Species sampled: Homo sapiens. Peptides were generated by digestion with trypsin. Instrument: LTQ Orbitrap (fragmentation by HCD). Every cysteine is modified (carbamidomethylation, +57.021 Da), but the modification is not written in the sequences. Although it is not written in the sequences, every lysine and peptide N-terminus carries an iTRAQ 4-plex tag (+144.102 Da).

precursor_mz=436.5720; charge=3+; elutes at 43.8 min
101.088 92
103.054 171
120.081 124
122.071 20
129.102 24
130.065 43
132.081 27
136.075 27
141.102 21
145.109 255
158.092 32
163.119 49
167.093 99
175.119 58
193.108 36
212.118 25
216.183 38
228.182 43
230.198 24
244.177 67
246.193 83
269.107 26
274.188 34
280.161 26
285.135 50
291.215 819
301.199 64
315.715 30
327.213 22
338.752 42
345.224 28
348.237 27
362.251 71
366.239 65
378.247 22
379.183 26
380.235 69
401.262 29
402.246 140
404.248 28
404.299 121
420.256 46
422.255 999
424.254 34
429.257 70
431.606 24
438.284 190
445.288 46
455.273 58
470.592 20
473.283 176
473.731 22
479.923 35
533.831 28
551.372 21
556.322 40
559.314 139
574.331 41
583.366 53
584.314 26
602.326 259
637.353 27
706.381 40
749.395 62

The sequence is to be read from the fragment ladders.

A neutral mass of 1306.694 Da follows from the precursor at m/z 436.5720 with charge 3+.

y series (read from the C-terminus; start 19.018, water plus a proton):
y1 291.215: +272.197 = K(+144.10)
y2 422.255: +131.040 = M
y3 559.314: +137.059 = H
y4 706.381: +147.067 = F
Remaining mass between the last y ion and MH+: 601.32 = unidentified residues

b ions, from the N-terminus, starting at a proton (1.007):
b1 244.177: +243.170 = V with the terminal +144.10
b2 345.224: +101.047 = T
b3 473.283: +128.059 = Q
b4 602.326: +129.043 = E
b5 749.395: +147.069 = F
Spacing between the final b ion and MH+ minus water: 540.30 = unidentified residues

It matches VTQEFHMK, which is 1306.695 Da by calculation.

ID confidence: 0.99
Interpreted peaks:
y1: 291.215
y2: 422.255
y3: 559.314
y3²⁺: 280.161
y4: 706.381
b1: 244.177
b2: 345.224
b3: 473.283
b4: 602.326
b5: 749.395
y1-NH3: 274.188
y2-H2O: 404.248
y6-NH3²⁺: 473.731
b2-H2O: 327.213
b3-H2O: 455.273
b4-H2O: 584.314
a1: 216.183
a3: 445.288
a4: 574.331
internal-HM: 269.107
internal-FH: 285.135
imm(F): 120.081
tag ion: 145.109